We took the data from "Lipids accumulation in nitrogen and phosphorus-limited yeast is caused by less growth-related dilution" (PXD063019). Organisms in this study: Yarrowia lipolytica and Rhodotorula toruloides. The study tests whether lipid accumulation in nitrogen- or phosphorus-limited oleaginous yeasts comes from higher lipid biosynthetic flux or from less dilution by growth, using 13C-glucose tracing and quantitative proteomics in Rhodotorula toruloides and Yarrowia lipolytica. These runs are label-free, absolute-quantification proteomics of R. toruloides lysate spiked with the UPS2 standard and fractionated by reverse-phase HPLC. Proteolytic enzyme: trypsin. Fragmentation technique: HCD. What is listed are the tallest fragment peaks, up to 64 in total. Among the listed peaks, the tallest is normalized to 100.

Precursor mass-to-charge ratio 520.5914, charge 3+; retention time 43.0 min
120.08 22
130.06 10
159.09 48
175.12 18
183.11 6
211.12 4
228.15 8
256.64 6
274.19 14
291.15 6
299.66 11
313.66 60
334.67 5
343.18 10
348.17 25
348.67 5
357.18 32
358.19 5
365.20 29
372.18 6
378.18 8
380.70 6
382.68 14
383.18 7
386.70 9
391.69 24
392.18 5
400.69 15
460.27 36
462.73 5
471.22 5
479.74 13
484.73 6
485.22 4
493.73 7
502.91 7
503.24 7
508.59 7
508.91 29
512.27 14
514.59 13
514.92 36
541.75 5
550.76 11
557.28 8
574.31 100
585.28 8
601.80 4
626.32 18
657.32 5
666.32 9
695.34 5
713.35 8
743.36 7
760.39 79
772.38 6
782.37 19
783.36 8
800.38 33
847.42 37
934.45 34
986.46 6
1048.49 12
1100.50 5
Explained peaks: 175.12 is y1 +R, 274.19 is y2 +V, 460.27 is y3 +W, 574.31 is y4 +N, 760.39 is y5 +W, 380.70 is y5(2+), 847.42 is y6 +S, 934.45 is y7 +S, 1048.49 is y8 +N, 228.15 is b2 +AR, 365.20 is b3 +H, 512.27 is b4 +F, 256.64 is b4(2+), 626.32 is b5 +N, 313.66 is b5(2+), 713.35 is b6 +S, 357.18 is b6(2+), 800.38 is b7 +S, 400.69 is b7(2+), 986.46 is b8 +W, 493.73 is b8(2+), 1100.50 is b9 +N, 550.76 is b9(2+), 557.28 is y4-17, 743.36 is y5-17, 372.18 is y5-17(2+), 211.12 is b2-17, 695.34 is b6-18, 782.37 is b7-18, 783.36 is b7-17, 391.69 is b7-18(2+), 392.18 is b7-17(2+), 484.73 is b8-18(2+), 485.22 is b8-17(2+), 541.75 is b9-18(2+), 772.38 is a7, 514.59 is parent-18(3+), 514.92 is parent-17(3+), 120.08 is F immonium, 159.09 is W immonium
Top candidate: ARHFNSSWNWVR
Probability correct: 99%
Modified residues: none
Molecular formula: C71H98N24O17
Calculated mass: 1558.7542 Da
Matched intensity: 79%
Bonds covered: 10 of 11
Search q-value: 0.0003
Stretches of unproven order: A1-R2